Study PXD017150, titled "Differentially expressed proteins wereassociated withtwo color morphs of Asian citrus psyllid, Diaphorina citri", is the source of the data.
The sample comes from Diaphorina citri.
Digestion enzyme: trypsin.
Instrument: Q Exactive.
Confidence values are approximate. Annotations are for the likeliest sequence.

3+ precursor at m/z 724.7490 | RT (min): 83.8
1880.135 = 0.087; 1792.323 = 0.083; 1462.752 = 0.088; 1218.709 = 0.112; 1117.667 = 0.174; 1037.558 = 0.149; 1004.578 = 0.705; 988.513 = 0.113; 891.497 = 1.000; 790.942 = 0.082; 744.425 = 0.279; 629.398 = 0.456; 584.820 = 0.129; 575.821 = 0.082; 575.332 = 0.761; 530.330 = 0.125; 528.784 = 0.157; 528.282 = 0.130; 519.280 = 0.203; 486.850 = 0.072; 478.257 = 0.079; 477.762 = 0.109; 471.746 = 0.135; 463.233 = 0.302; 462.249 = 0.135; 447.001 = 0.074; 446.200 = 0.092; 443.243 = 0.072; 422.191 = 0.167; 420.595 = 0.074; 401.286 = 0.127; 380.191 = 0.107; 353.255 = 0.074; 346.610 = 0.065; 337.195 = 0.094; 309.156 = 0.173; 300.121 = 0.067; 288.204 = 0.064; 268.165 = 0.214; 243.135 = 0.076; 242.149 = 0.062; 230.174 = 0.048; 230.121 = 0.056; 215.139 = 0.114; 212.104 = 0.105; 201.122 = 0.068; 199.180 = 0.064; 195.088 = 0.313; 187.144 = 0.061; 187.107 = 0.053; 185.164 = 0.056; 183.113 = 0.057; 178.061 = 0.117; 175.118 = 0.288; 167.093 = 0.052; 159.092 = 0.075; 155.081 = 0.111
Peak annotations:
* 155.081 = internal-PG
* 167.093 = a2
* 175.118 = y1
* 187.144 = internal-TL-CO
* 195.088 = b2
* 212.104 = internal-PN
* 215.139 = internal-TL
* 243.135 = internal-EL
* 268.165 = internal-PGI
* 288.204 = y2
* 309.156 = internal-PPN
* 380.191 = internal-PPNA
* 401.286 = y3
* 462.249 = b5
* 477.762 = b10^2+
* 519.280 = b11-H2O^2+
* 528.282 = b11^2+
* 528.784 = b11^2+ M+1
* 530.330 = y4
* 575.332 = b6
* 575.821 = b12-H2O^2+
* 584.820 = b12^2+
* 629.398 = y5
* 744.425 = y6
* 790.942 = y14-NH3^2+
* 891.497 = y7
* 1004.578 = y8
* 1037.558 = b11-H2O
* 1117.667 = y9
* 1218.709 = y10
Top hit: GHPGIIPPNATLIFDVELLR - 90%
Modifications: none; Bond coverage: 13 of 19; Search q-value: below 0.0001; Measured neutral mass: 2171.225 Da; Order not fixed by the main ion series: G1-H2, P3-I5, P7-A10